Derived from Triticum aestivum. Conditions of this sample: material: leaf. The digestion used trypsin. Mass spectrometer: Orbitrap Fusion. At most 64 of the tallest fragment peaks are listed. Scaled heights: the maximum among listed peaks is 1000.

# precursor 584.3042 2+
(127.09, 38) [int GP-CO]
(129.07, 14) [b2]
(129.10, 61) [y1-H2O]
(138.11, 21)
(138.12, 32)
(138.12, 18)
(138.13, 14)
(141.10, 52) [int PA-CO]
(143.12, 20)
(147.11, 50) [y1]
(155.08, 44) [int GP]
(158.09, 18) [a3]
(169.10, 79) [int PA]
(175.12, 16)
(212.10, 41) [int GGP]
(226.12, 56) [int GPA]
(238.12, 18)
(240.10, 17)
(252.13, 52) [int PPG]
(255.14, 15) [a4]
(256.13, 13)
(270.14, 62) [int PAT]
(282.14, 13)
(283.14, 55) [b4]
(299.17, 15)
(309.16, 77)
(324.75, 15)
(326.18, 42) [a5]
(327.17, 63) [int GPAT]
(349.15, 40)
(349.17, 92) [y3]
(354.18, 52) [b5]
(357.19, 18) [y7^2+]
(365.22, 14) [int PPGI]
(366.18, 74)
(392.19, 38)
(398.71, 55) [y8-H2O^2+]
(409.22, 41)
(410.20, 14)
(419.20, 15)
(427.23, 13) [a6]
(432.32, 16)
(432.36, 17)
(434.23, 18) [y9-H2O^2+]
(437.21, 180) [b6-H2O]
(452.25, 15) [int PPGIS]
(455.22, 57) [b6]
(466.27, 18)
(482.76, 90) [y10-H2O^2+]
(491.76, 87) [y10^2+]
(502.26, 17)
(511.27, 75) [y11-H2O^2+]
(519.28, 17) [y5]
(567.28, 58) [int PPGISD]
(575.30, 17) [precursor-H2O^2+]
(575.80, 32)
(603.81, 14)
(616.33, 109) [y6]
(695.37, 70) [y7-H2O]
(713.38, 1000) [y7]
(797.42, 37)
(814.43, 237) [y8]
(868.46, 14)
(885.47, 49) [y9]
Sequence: AGGPATPPGISDK
Match confidence: 0.99
Modifications: none | Chemical formula: C50H82N14O18 | Bonds covered: 9 of 12 | Observed mass: 1166.594 Da